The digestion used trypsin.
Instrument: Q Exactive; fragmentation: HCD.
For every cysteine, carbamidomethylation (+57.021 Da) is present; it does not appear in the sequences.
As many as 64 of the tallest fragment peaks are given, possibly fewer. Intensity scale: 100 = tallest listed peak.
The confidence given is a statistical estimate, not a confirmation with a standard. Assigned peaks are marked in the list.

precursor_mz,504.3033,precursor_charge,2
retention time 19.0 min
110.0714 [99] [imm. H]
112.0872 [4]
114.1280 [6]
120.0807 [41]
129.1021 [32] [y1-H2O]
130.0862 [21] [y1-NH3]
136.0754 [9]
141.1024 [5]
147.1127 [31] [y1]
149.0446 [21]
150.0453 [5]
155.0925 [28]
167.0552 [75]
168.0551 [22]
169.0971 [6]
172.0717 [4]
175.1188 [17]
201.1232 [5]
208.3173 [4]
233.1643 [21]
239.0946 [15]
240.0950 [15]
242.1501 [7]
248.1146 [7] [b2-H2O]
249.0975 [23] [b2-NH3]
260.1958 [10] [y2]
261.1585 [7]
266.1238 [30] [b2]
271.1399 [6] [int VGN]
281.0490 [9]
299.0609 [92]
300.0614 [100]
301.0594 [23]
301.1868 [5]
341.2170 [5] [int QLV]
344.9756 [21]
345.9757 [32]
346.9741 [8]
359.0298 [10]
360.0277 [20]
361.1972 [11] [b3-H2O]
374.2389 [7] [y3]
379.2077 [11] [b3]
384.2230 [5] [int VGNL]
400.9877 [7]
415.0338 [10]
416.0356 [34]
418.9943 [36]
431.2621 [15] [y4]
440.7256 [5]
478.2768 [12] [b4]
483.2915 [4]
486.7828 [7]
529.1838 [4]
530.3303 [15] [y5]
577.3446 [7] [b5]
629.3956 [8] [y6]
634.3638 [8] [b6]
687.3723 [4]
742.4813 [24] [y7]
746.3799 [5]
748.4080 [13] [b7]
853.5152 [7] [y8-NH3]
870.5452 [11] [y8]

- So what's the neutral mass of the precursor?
  Result 1006.592 Da; calc: (m/z − 1.00728) × 2.

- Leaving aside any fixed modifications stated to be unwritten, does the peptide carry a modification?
  No modifications to list.

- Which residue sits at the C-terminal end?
  Lysine (K)

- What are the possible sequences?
  HQLVVGNLK (very strong)

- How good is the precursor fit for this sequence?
  The error is -0.3 ppm relative to the theoretical m/z of 504.3035.

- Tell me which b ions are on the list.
  b2, b3, b4, b5, b6 and b7.